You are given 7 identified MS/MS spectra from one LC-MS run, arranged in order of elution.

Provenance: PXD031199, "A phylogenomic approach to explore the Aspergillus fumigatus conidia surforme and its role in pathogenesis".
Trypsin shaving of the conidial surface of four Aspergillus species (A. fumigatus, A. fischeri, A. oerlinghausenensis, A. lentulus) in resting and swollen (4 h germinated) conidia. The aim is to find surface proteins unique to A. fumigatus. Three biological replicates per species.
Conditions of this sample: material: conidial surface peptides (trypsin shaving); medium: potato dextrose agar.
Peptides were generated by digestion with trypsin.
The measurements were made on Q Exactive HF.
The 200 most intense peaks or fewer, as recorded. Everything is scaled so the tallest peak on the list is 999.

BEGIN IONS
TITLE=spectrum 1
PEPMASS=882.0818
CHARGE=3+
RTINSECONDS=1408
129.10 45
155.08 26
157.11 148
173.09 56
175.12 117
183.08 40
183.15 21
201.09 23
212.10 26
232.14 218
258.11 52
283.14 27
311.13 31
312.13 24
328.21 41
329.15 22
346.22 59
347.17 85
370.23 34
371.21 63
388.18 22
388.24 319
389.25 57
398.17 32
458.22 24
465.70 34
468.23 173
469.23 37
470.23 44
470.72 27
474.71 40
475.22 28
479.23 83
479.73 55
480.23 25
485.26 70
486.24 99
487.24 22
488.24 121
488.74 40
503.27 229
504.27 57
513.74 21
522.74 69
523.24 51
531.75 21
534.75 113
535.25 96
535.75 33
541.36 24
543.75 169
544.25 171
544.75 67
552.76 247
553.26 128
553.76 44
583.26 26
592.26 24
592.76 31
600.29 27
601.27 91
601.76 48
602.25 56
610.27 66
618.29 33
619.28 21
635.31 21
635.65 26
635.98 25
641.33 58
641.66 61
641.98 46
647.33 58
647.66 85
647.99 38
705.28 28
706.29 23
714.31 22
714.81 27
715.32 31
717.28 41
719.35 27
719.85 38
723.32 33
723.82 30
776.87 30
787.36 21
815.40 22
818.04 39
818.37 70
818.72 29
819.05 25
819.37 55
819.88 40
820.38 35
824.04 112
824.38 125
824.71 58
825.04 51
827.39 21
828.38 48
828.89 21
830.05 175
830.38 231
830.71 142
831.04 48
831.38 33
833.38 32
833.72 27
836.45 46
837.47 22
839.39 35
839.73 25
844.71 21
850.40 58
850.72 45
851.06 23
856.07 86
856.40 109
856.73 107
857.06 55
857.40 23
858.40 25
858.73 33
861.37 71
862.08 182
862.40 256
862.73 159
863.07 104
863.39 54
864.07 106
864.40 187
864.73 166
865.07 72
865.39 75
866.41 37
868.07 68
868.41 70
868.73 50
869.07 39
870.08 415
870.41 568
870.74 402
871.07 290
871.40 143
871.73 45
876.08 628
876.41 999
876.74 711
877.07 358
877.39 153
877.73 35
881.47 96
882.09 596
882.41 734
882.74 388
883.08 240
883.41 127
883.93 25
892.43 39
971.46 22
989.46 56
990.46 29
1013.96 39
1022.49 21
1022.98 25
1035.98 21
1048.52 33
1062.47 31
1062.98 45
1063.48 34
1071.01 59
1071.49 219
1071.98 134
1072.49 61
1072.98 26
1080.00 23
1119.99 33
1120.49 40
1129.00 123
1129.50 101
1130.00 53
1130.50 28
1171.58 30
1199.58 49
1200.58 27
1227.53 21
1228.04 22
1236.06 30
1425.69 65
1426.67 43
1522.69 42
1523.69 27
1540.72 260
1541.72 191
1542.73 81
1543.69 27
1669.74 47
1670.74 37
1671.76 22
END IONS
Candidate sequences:
#1 EAGASSSDRKPIPEDEGGSRDDRGR | confident, 99%
Calculated mass: 2643.2233 Da; Share of listed intensity explained: 33%; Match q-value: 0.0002
Labelled peaks: 157.11 = y1-H2O, 173.09 = a2, 175.12 = y1, 183.08 = b2-H2O, 201.09 = b2, 232.14 = y2, 258.11 = b3, 311.13 = b4-H2O, 329.15 = b4, 370.23 = y3-H2O, 371.21 = y3-NH3, 388.24 = y3, 389.25 = y3 isotope, 398.17 = b5-H2O, 479.23 = y9-H2O^2+, 479.73 = y9-H2O^2+ isotope, 480.23 = y9-H2O^2+ 2nd isotope, 485.26 = y4-H2O, 486.24 = y4-NH3, 488.24 = y9^2+, 488.74 = y9^2+ isotope, 503.27 = y4, 504.27 = y4 isotope, 534.75 = b11-H2O^2+, 535.25 = b11-NH3^2+, 535.75 = b11-NH3^2+ isotope, 543.75 = b11^2+, 544.25 = y10-NH3^2+, 544.75 = y10-NH3^2+ isotope, 552.76 = y10^2+, 553.26 = y10^2+ isotope, 553.76 = y10^2+ 2nd isotope, 600.29 = y5-H2O, 601.27 = y5-NH3, 610.27 = y11^2+, 618.29 = y5, 705.28 = b8, 714.31 = y13-H2O^2+, 714.81 = y13-NH3^2+, 723.32 = y13^2+, 723.82 = y13^2+ isotope, 828.38 = y15^2+, 828.89 = y15^2+ isotope, 861.37 = b9, 876.08 = p-H2O^3+, 883.93 = y16-NH3^2+, 892.43 = y16^2+, 971.46 = b10-H2O, 989.46 = b10, 1013.96 = b20^2+, 1062.47 = b21-H2O^2+, 1062.98 = b21-NH3^2+, 1063.48 = b21-NH3^2+ isotope, 1071.49 = b21^2+, 1071.98 = b21^2+ isotope, 1072.49 = b21^2+ 2nd isotope, 1072.98 = b21^2+ 3rd isotope, 1119.99 = b22-H2O^2+, 1120.49 = b22-H2O^2+ isotope, 1129.00 = b22^2+, 1129.50 = b22^2+ isotope, 1130.00 = b22^2+ 2nd isotope, 1130.50 = b22^2+ 3rd isotope, 1199.58 = b12, 1200.58 = b12 isotope, 1425.69 = b14, 1522.69 = b15-H2O, 1523.69 = b15-H2O isotope, 1540.72 = b15, 1541.72 = b15 isotope, 1542.73 = b15 2nd isotope, 1669.74 = b16, 1670.74 = b16 isotope

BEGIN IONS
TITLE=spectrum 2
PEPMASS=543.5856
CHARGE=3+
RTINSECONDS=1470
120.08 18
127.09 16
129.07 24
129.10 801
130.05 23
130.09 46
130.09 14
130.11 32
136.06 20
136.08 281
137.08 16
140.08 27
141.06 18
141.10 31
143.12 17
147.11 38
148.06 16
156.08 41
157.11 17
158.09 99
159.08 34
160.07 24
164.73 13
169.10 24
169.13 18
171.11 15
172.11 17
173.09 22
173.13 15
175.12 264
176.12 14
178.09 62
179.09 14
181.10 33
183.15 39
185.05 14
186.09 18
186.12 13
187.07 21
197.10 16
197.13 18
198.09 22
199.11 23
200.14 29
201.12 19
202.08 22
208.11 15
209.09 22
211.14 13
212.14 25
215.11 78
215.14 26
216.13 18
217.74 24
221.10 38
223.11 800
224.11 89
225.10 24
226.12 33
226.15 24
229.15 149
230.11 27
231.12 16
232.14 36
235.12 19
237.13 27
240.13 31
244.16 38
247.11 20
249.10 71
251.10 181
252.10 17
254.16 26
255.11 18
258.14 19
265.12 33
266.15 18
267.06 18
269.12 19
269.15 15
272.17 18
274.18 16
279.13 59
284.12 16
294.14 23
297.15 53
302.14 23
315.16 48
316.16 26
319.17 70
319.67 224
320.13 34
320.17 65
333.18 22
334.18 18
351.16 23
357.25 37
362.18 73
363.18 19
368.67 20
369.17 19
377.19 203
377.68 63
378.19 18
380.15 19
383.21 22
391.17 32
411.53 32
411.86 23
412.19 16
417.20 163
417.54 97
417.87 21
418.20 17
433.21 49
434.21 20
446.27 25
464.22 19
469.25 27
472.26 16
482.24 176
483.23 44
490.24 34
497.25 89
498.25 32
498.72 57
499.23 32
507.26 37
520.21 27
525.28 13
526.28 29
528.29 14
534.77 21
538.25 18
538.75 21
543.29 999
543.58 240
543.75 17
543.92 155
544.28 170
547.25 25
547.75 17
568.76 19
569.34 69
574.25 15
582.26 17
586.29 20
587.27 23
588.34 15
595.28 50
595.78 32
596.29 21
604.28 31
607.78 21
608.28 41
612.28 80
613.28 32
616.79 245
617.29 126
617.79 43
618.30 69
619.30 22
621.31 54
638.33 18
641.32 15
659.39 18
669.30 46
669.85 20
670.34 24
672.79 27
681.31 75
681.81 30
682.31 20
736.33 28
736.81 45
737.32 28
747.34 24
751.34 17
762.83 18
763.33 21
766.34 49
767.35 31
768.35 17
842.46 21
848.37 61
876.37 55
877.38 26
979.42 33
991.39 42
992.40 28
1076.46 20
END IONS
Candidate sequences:
#1 SYEPRGGEDRYSGR | confident, 99%
Calculated mass: 1627.7339 Da; Share of listed intensity explained: 43%; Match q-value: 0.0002
Labelled peaks: 136.08 = imm. Y, 137.08 = imm. Y isotope, 157.11 = y1-H2O, 158.09 = y1-NH3, 159.08 = int. GE-CO, 175.12 = y1, 176.12 = y1 isotope, 187.07 = int. GE, 215.11 = y2-NH3, 223.11 = a2, 224.11 = a2 isotope, 232.14 = y2, 251.10 = b2, 252.10 = b2 isotope, 254.16 = int. PR, 302.14 = y3-NH3, 319.17 = y3, 319.67 = y5^2+, 320.17 = int. RY, 368.67 = y6-NH3^2+, 369.17 = y6-NH3^2+ isotope, 377.19 = y6^2+, 377.68 = y6^2+ isotope, 378.19 = y6^2+ 2nd isotope, 380.15 = b3, 417.20 = y11^3+, 417.54 = y11^3+ isotope, 417.87 = y11^3+ 2nd isotope, 464.22 = y4-H2O, 482.24 = y4, 497.25 = int. PRGGE, 498.25 = int. PRGGE isotope, 498.72 = y9^2+, 543.58 = p^3+, 543.92 = p^3+ isotope, 574.25 = b10^2+, 612.28 = int. PRGGED, 613.28 = int. PRGGED isotope, 616.79 = y11-NH3^2+, 617.29 = y11-NH3^2+ isotope, 617.79 = y11-NH3^2+ 2nd isotope, 621.31 = y5-NH3, 638.33 = y5, 681.31 = y12-NH3^2+, 736.33 = y6-NH3, 747.34 = b7, 979.42 = y9-NH3

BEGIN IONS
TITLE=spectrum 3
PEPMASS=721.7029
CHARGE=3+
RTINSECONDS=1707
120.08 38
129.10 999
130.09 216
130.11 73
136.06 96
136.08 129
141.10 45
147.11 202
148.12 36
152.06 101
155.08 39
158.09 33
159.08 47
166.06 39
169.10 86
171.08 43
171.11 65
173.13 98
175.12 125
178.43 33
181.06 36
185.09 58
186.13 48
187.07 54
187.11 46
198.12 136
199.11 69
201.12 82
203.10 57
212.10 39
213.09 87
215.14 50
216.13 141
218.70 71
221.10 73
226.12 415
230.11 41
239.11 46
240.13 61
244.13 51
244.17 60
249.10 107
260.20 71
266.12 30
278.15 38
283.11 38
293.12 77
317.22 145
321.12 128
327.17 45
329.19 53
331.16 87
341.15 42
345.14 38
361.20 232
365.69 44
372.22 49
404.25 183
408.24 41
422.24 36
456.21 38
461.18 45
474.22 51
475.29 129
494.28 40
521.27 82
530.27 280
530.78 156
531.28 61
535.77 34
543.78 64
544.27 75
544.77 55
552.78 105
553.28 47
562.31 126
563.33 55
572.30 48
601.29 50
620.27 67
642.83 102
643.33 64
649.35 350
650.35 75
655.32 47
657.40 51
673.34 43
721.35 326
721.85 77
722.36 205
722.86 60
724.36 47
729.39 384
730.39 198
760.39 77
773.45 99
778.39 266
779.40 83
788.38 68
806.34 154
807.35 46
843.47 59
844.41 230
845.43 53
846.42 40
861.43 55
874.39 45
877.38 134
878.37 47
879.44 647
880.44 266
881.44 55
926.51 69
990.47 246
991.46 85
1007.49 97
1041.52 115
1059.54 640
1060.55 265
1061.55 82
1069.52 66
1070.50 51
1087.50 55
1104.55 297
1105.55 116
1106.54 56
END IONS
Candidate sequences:
#1 SKDKRDITDPQTESSASGLK | confident, 99%
Calculated mass: 2162.0815 Da; Share of listed intensity explained: 63%; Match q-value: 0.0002
Labelled peaks: 129.10 = y1-H2O, 130.09 = y1-NH3, 130.11 = y1-H2O isotope, 147.11 = y1, 148.12 = y1 isotope, 159.08 = int. SA, 171.11 = int. GL, 185.09 = int. DP-CO, 198.12 = b2-H2O, 199.11 = b2-NH3, 212.10 = int. QT-H2O, 213.09 = int. DP, 215.14 = int. IT, 216.13 = b2, 226.12 = int. PQ, 230.11 = int. QT, 244.13 = int. KD, 260.20 = y2, 317.22 = y3, 327.17 = int. PQT, 331.16 = b3, 341.15 = int. DPQ, 365.69 = b6^2+, 372.22 = int. KDK, 404.25 = y4, 422.24 = b7^2+, 456.21 = int. PQTE, 475.29 = y5, 521.27 = b9-H2O^2+, 530.27 = b9^2+, 530.78 = b9^2+ isotope, 531.28 = b9^2+ 2nd isotope, 543.78 = y11-H2O^2+, 544.27 = y11-NH3^2+, 544.77 = y11-NH3^2+ isotope, 552.78 = y11^2+, 553.28 = y11^2+ isotope, 562.31 = y6, 601.29 = y12-H2O^2+, 642.83 = b11^2+, 643.33 = b11^2+ isotope, 649.35 = y7, 650.35 = y7 isotope, 760.39 = y8-H2O, 778.39 = y8, 779.40 = y8 isotope, 843.47 = b7, 844.41 = y16-NH3^2+, 861.43 = y9-H2O, 879.44 = y9, 880.44 = y9 isotope, 926.51 = b8-H2O, 990.47 = y10-NH3, 1007.49 = y10, 1041.52 = b9-H2O, 1059.54 = b9, 1060.55 = b9 isotope, 1061.55 = b9 2nd isotope, 1104.55 = y11, 1105.55 = y11 isotope

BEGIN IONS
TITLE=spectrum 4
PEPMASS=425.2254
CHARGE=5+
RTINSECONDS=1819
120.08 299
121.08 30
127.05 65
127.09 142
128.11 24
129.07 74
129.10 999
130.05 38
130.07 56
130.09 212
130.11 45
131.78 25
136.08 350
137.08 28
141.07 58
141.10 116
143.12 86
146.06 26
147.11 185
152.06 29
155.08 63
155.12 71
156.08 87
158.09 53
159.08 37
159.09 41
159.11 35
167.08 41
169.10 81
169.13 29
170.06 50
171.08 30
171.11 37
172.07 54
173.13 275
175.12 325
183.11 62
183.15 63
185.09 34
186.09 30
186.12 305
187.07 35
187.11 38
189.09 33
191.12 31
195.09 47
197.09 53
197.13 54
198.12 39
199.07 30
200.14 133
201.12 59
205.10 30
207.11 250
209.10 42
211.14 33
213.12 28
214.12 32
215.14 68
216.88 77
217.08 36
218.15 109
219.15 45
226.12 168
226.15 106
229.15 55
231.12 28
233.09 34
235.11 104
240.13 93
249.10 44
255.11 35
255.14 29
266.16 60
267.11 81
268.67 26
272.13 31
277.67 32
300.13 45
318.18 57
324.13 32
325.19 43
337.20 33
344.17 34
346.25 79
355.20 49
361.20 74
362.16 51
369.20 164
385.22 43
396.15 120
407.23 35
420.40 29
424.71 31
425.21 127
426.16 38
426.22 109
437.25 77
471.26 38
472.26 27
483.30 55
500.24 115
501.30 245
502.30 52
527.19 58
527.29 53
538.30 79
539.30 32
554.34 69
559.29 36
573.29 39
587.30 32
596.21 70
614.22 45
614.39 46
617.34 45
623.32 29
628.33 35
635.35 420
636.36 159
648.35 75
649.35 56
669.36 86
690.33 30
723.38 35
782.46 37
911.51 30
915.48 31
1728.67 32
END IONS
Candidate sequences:
#1 AGGNPQVAKKEMEIDAHKAK | probable, 90%
Calculated mass: 2121.1001 Da; Share of listed intensity explained: 22%; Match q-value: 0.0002
Labelled peaks: 129.07 = b2, 129.10 = y1-H2O, 130.09 = y1-NH3, 147.11 = y1, 158.09 = a3, 186.09 = b3, 200.14 = y2-H2O, 201.12 = y2-NH3, 218.15 = y2, 277.67 = y5^2+, 300.13 = b4, 346.25 = y3, 483.30 = y4, 554.34 = y5, 669.36 = y6, 782.46 = y7, 911.51 = y8

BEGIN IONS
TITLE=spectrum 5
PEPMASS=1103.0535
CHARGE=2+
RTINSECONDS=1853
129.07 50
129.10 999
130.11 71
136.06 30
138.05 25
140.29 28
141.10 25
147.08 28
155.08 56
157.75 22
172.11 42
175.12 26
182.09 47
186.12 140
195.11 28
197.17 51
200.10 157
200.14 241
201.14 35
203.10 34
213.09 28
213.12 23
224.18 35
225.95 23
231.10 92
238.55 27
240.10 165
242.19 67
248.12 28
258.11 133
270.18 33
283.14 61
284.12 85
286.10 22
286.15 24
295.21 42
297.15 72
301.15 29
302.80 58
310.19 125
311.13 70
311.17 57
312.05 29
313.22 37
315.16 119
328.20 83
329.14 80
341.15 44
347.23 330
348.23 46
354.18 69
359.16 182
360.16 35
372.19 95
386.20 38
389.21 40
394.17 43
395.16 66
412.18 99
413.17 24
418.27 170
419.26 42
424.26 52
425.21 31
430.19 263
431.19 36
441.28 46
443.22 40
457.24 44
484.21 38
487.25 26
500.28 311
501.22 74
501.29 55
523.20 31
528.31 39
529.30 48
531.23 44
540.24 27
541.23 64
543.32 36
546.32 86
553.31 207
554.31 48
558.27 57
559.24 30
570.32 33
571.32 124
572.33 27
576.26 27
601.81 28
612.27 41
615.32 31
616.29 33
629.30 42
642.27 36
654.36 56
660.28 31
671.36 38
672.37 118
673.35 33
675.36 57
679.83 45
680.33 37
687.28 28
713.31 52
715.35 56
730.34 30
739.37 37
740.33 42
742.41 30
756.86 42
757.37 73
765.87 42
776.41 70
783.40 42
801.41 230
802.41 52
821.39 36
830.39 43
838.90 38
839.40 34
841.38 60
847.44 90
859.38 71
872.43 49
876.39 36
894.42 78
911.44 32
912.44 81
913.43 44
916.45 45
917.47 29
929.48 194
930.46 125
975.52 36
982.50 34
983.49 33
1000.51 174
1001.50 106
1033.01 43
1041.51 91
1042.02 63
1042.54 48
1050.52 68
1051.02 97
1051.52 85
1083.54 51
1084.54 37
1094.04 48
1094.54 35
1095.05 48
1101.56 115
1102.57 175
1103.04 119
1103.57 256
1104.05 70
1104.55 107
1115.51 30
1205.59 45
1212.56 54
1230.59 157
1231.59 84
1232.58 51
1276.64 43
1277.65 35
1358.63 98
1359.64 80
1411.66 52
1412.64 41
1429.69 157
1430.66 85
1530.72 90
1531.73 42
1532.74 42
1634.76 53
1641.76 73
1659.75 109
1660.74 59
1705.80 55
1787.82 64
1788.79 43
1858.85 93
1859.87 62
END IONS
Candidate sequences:
#1 KGEGKATEQATEQATEQAKLS | confident, 99%
Calculated mass: 2204.0921 Da; Share of listed intensity explained: 60%; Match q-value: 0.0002
Labelled peaks: 172.11 = int. QA-CO, 186.12 = b2, 200.10 = int. QA, 200.14 = int. KA, 201.14 = int. KA isotope, 203.10 = int. TE-CO, 213.09 = int. TE-H2O, 231.10 = int. TE, 240.10 = int. EQ-H2O, 242.19 = int. KL, 258.11 = int. EQ, 283.14 = int. QAT-H2O, 297.15 = b3-H2O, 301.15 = int. QAT, 311.13 = int. EQA-H2O, 313.22 = int. AKL, 315.16 = b3, 328.20 = int. QAK, 329.14 = int. EQA, 341.15 = int. TEQ-H2O, 347.23 = y3, 348.23 = y3 isotope, 354.18 = b4-H2O, 359.16 = int. TEQ, 360.16 = int. TEQ isotope, 372.19 = b4, 386.20 = int. EGKA, 418.27 = y4, 430.19 = int. ATEQ, 431.19 = int. ATEQ isotope, 441.28 = int. QAKL, 457.24 = int. EQAK, 500.28 = b5, 528.31 = y5-H2O, 529.30 = y5-NH3, 543.32 = a6, 546.32 = y5, 553.31 = b6-H2O, 554.31 = b6-H2O isotope, 571.32 = b6, 572.33 = b6 isotope, 654.36 = b7-H2O, 672.37 = b7, 675.36 = y6, 679.83 = b13^2+, 680.33 = b13^2+ isotope, 715.35 = b14^2+, 756.86 = b15-H2O^2+, 757.37 = b15-NH3^2+, 765.87 = b15^2+, 776.41 = y7, 783.40 = b8-H2O, 801.41 = b8, 802.41 = b8 isotope, 821.39 = b16-H2O^2+, 830.39 = b16^2+, 847.44 = y8, 894.42 = b17^2+, 911.44 = b9-H2O, 912.44 = b9-NH3, 917.47 = y17^2+, 929.48 = b9, 975.52 = y9, 982.50 = b10-H2O, 983.49 = b10-NH3, 1000.51 = b10, 1041.51 = b20-H2O^2+, 1042.02 = b20-H2O^2+ isotope, 1050.52 = b20^2+, 1051.02 = b20^2+ isotope, 1051.52 = b20^2+ 2nd isotope, 1083.54 = b11-H2O, 1084.54 = b11-H2O isotope, 1094.04 = p-H2O^2+, 1094.54 = p-H2O^2+ isotope, 1095.05 = p-H2O^2+ 2nd isotope, 1205.59 = y11, 1212.56 = b12-H2O, 1230.59 = b12, 1231.59 = b12 isotope, 1276.64 = y12, 1277.65 = y12 isotope, 1358.63 = b13, 1359.64 = b13 isotope, 1411.66 = b14-H2O, 1412.64 = b14-NH3, 1429.69 = b14, 1530.72 = b15, 1531.73 = b15 isotope, 1532.74 = b15 2nd isotope, 1634.76 = y15, 1641.76 = b16-H2O, 1659.75 = b16, 1660.74 = b16 isotope, 1705.80 = y16, 1787.82 = b17, 1858.85 = b18

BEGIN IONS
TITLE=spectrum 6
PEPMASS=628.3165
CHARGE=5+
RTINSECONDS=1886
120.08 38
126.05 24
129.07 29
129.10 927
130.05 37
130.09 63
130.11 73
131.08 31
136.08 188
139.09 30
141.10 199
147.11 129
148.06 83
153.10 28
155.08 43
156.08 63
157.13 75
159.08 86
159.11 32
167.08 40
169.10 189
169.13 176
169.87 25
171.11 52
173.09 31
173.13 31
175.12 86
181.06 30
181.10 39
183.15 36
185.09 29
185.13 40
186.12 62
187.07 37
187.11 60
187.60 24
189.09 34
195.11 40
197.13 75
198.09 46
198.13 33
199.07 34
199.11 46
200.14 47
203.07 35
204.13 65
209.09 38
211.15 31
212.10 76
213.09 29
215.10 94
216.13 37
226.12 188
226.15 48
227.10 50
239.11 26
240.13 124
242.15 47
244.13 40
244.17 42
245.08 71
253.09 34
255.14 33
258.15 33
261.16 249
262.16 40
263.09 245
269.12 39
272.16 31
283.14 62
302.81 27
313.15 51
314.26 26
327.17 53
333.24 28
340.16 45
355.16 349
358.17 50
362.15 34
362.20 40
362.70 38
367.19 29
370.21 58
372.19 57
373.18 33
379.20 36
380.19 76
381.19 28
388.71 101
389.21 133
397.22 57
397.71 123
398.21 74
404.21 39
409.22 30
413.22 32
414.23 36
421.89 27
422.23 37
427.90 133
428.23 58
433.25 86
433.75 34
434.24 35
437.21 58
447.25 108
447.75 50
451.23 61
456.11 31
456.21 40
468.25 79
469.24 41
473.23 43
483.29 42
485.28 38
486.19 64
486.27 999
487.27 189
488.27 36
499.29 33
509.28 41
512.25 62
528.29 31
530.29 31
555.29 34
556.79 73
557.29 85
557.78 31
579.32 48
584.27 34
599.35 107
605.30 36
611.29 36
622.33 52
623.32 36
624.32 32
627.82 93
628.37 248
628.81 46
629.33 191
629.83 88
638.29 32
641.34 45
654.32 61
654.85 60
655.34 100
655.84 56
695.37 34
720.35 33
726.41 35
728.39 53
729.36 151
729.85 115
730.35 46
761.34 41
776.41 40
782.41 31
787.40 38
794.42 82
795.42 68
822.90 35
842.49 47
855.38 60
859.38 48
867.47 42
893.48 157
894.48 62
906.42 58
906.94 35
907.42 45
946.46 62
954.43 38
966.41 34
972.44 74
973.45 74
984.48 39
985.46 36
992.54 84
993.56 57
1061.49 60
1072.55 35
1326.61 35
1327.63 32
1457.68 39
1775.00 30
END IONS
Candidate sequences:
#1 QSKEQAKSDKPVPAADPNGKDSMEIPQGGK | probable, 90%
Calculated mass: 3136.5459 Da; Share of listed intensity explained: 39%; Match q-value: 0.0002
Labelled peaks: 129.10 = y1-H2O, 130.09 = y1-NH3, 130.11 = y1-H2O isotope, 131.08 = y3^2+, 147.11 = y1, 186.12 = y2-H2O, 187.11 = y2-NH3, 195.11 = y4^2+, 198.09 = b2-H2O, 199.07 = b2-NH3, 204.13 = y2, 240.13 = int. PAA, 244.13 = y3-NH3, 261.16 = y3, 262.16 = y3 isotope, 269.12 = int. PNG, 283.14 = int. PQG, 327.17 = b3-NH3, 340.16 = int. PQGG, 355.16 = int. PAAD, 372.19 = y4-NH3, 389.21 = y4, 456.21 = b4-NH3, 469.24 = y5-NH3, 473.23 = b4, 486.27 = y5, 487.27 = y5 isotope, 488.27 = y5 2nd isotope, 556.79 = b10-H2O^2+, 557.29 = b10-NH3^2+, 584.27 = b5-NH3, 599.35 = y6, 654.32 = b6-H2O, 654.85 = b12-H2O^2+, 655.34 = b12-NH3^2+, 655.84 = b12-NH3^2+ isotope, 720.35 = y14-H2O^2+, 728.39 = y7, 729.36 = y14^2+, 782.41 = b7-H2O, 906.42 = y18^2+, 946.46 = y9, 984.48 = b9-H2O, 985.46 = b9-NH3, 1061.49 = y10, 1457.68 = y14
Further peaks fit a co-eluting peptide: DAKGLHTAVVDE [z=2] - 148.06 = y1, 187.07 = b2, 263.09 = y2, 362.15 = y3, 622.33 = b6, 794.42 = b8, 893.48 = b9

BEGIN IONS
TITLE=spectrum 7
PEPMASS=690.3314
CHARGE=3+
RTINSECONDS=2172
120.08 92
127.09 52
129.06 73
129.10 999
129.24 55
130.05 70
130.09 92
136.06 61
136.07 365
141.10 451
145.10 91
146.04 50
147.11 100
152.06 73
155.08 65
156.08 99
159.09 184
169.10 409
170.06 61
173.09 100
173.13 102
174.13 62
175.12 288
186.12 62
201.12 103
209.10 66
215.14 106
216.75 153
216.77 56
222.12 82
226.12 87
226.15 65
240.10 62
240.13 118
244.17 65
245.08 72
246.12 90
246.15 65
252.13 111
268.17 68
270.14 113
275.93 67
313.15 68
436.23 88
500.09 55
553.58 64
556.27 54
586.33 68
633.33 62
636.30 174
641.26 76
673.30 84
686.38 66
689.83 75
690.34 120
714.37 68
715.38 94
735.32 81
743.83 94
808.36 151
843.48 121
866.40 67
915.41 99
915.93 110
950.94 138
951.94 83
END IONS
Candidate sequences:
#1 APATLEQENHARDAEFNR | probable, 90%
Calculated mass: 2067.9722 Da; Share of listed intensity explained: 32%; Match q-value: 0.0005
Labelled peaks: 120.08 = imm. F, 141.10 = a2, 169.10 = b2, 175.12 = y1, 222.12 = b3-H2O, 240.13 = b3, 252.13 = int. PAT-H2O, 270.14 = int. PAT, 436.23 = y3, 636.30 = y5, 735.32 = y12-NH3^2+, 743.83 = y12^2+, 808.36 = y13^2+, 915.41 = y15^2+, 950.94 = y16^2+